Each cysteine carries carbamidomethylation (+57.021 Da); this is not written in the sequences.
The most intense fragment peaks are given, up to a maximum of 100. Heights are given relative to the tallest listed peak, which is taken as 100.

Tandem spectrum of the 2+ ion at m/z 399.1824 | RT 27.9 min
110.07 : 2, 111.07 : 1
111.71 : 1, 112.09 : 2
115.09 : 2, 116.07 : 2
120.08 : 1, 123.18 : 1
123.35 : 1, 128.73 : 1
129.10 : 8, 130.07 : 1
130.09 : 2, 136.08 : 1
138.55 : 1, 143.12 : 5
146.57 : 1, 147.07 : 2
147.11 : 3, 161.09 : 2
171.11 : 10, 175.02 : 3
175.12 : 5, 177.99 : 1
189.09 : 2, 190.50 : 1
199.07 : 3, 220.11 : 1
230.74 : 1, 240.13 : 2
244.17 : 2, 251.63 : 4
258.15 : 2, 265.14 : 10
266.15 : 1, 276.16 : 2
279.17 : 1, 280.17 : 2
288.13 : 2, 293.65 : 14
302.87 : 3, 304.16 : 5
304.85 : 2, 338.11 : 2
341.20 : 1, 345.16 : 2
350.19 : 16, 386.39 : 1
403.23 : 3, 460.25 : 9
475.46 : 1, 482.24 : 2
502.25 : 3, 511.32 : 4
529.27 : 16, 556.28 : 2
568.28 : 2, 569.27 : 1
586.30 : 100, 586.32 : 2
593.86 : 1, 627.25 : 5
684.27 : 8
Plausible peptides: {"IGS[+79.9663]GVER": 0.99}
Modified residues: phosphorylation on S3
Elemental formula: C29H53N10O14P
Calculated monoisotopic mass: 796.3480 Da
Precursor error: +2.8 ppm
Matched intensity: 70%
Bond coverage: 6 of 6
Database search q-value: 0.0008
From protein: Heterogeneous nuclear ribonucleoprotein M (HNRNPM, P52272)
Position in protein: 479-485
Observed mass: 796.350 Da
Order not shown by the fragments: none
Fragment matches:
* 112.09 = R-NH3 immonium
* 143.12 = a2
* 171.11 = b2
* 175.12 = y1
* 240.13 = b3-H3PO4
* 265.14 = y5-H3PO4^2
* 293.65 = y6-H3PO4^2
* 304.16 = y2
* 338.11 = b3
* 350.19 = precursor-H3PO4^2
* 403.23 = y3
* 460.25 = y4
* 529.27 = y5-H3PO4
* 586.30 = y6-H3PO4
* 627.25 = y5
* 684.27 = y6

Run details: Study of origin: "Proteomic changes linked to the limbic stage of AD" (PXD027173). The sample comes from Homo sapiens. For digestion, trypsin was used. Acquisition: HCD on Q Exactive HF.